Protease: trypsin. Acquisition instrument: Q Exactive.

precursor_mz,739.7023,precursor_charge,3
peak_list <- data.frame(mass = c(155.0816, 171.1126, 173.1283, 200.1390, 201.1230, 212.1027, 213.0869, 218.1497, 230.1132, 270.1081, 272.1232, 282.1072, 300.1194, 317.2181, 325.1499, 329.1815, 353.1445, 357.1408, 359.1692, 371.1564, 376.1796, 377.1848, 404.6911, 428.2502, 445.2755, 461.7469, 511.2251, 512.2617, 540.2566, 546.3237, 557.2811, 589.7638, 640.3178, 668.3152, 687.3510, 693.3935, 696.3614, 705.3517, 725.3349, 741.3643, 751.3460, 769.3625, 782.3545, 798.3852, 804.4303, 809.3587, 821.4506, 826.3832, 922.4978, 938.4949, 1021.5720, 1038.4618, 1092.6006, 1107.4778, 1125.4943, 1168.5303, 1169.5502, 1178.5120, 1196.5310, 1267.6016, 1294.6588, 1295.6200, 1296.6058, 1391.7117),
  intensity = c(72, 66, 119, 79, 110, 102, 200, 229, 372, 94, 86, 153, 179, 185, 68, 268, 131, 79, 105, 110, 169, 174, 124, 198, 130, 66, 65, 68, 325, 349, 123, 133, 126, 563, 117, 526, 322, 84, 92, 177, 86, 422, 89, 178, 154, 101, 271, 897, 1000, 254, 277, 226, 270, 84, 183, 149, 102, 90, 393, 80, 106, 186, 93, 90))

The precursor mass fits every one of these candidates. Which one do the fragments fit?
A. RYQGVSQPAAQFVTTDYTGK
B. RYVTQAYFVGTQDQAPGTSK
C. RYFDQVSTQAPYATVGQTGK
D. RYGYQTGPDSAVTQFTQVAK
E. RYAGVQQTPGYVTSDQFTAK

D

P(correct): 99%
Identified fragments:
155.0816	int GP
171.1126	int AV
200.1390	y2-H2O
201.1230	y2-NH3
212.1027	int QT-H2O
213.0869	int PD
218.1497	y2
230.1132	int QT
270.1081	int GPD
282.1072	int PDS-H2O
300.1194	int PDS
317.2181	y3
329.1815	int VTQ
357.1408	int GPDS
359.1692	int TQF-H2O
371.1564	int TGPD
376.1796	b6-H2O++
377.1848	int TQF
404.6911	b7-H2O++
428.2502	y4-NH3
445.2755	y4
511.2251	b9-NH3++
512.2617	a4
540.2566	b4
546.3237	y5
589.7638	b11-H2O++
640.3178	a5
668.3152	b5
687.3510	y13-H2O++
693.3935	y6
696.3614	y13++
741.3643	a6
751.3460	b6-H2O
769.3625	b6
798.3852	a7
804.4303	y7-NH3
809.3587	b7-NH3
821.4506	y7
826.3832	b7
922.4978	y8
1021.5720	y9
1038.4618	b9
1092.6006	y10
1107.4778	b10-H2O
1125.4943	b10
1168.5303	a11
1178.5120	b11-H2O
1196.5310	b11
1294.6588	y12
1391.7117	y13